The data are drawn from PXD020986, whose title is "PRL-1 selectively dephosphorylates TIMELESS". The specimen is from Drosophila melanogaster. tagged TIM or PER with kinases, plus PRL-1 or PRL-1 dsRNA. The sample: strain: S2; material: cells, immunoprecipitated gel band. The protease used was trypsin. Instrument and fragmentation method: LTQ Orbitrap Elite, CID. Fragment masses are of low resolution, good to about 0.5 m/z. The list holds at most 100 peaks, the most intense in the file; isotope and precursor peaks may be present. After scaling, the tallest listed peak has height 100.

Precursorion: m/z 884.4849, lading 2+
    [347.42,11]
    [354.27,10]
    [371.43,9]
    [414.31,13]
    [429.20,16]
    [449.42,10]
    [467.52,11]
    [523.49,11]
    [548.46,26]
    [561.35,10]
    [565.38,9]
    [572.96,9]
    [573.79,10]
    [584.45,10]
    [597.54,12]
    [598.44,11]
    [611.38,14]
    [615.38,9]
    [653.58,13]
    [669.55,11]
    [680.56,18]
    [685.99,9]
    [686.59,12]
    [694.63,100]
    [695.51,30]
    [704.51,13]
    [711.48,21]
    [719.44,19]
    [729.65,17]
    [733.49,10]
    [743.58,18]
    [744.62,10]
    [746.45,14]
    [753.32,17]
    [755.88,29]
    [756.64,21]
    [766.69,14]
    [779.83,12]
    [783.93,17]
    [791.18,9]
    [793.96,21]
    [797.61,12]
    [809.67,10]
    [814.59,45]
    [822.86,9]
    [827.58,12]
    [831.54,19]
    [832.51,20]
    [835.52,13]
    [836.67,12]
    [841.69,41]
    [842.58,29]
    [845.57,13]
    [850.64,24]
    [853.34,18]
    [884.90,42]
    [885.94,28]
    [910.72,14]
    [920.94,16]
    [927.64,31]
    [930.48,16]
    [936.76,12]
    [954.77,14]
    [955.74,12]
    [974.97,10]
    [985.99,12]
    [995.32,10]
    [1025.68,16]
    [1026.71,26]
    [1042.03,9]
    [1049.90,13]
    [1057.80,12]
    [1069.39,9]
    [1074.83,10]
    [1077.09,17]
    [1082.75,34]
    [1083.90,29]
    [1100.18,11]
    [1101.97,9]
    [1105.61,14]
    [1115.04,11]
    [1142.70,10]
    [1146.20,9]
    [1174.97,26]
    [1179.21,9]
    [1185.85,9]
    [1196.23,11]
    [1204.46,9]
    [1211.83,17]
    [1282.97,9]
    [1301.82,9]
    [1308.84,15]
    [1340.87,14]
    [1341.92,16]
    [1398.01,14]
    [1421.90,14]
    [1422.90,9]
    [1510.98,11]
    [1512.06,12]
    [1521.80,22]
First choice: (cam)-SILGEEGALFPHIVTK, probability 75%; else none of these, probability 25%
Precursor neutral mass: 1766.955 Da
Fragment matches: y(6) = 694.63; b(8) = 814.59; y(7) = 841.69; y(10) = 1082.75; b(9) = 927.64; y(6) isotope = 695.51; y(10) isotope = 1083.90; b(7) = 743.58; y(11) = 1211.83; y(9) = 1025.68; b(12) = 1308.84; y(8) = 954.77; y(13) = 1398.01; b(13) = 1421.90; y(12) = 1340.87; y(14) isotope = 1512.06; y(8)-H2O = 936.76; b(6) = 686.59; y(5) = 597.54; y(14) = 1510.98; y(3) = 347.42; b(7) isotope = 744.62; b(3) = 371.43; b(13) isotope = 1422.90